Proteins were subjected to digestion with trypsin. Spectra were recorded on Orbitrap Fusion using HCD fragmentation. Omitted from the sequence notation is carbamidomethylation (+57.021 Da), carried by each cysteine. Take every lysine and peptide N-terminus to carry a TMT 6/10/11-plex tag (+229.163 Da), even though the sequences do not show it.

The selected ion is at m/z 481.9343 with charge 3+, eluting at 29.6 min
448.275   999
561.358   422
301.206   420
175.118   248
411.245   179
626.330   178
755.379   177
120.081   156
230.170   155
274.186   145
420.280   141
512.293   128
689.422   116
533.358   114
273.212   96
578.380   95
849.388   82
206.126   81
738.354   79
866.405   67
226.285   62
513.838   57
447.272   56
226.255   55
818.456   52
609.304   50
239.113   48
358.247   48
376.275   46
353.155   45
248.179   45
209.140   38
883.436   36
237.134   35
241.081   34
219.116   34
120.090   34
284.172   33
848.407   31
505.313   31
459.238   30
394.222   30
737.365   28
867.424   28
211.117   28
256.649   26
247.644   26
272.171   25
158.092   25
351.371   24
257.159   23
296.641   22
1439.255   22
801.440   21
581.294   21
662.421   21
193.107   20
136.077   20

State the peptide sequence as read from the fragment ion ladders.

Precursor record: m/z 481.9343 | charge 3+ | neutral mass 1442.781 Da.

In the y series, reading runs from the C-terminus and begins at water plus a proton (19.018):
y1 175.118: +156.100 = R
y2 274.186: +99.068 = V
y3 411.245: +137.059 = H
y4 512.293: +101.048 = T
y5 626.330: +114.037 = N
y6 755.379: +129.049 = E
y7 883.436: +128.057 = Q
Gap from the last y ion to MH+: 560.35 = residues left unassigned

The b series goes from the N-terminus, and its starting value is a proton (1.007):
b1 301.206: +300.199 = A with the terminal +229.16
b2 448.275: +147.069 = F
b3 561.358: +113.083 = L/I
b4 689.422: +128.064 = Q
b5 818.456: +129.034 = E

The matching sequence is AFLQENTHVR, which has a calculated mass of 1442.783 Da. Telling L from I takes more than these masses.

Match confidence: confident
Peak annotations: 175.118: y_1+ | 274.186: y_2+ | 411.245: y_3+ | 206.126: y_3++ | 512.293: y_4+ | 256.649: y_4++ | 626.330: y_5+ | 755.379: y_6+ | 883.436: y_7+ | 301.206: b_1+ | 448.275: b_2+ | 561.358: b_3+ | 689.422: b_4+ | 818.456: b_5+ | 158.092: y_1-NH3+ | 257.159: y_2-NH3+ | 394.222: y_3-NH3+ | 247.644: y_4-H2O++ | 609.304: y_5-NH3+ | 737.365: y_6-H2O+ | 738.354: y_6-NH3+ | 866.405: y_7-NH3+ | 801.440: b_5-NH3+ | 273.212: a_1+ | 420.280: a_2+ | 533.358: a_3+ | 209.140: internal-HV-CO | 211.117: internal-TH-CO | 237.134: internal-HV | 239.113: internal-TH | 353.155: internal-NTH | 120.081: imm. F | 230.170: tag ion